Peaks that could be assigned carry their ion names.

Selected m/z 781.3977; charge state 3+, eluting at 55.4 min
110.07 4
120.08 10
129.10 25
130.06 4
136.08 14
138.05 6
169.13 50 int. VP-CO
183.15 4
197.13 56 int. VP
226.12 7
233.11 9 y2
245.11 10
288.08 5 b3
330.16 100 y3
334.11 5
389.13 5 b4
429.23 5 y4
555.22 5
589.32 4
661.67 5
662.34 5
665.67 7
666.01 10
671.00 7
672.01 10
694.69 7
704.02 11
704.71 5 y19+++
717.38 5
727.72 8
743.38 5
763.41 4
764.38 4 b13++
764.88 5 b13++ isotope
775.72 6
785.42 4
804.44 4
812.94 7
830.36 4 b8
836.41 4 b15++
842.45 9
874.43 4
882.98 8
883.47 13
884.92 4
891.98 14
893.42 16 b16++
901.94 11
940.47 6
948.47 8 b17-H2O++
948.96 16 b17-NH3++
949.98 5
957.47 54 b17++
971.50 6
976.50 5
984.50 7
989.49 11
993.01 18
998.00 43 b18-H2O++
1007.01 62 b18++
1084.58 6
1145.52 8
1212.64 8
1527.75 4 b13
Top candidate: DDGTGQKQIWRIEGSNKVPVD (0.90)
Calculated mass: 2341.1662 Da; Intensity explained: 57%; Protein: Gelsolin (GSN, P06396); Residues: 441-461; Species: Homo sapiens; Observed mass: 2341.171 Da; Residues the ladder does not order: G5-Q8, I9-E13, G14-S15, V20-D21

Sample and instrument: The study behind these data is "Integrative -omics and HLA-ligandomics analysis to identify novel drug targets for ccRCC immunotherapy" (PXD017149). Sample from Homo sapiens. Experimental condition: material: tumor tissue; clinical group: clear cell renal cell carcinoma; extract: HLA class II peptides (Tü39 and L243 immunoprecipitation). Keep in mind that nobody digested this sample with a protease before measuring it. These are HCD spectra acquired on LTQ Orbitrap.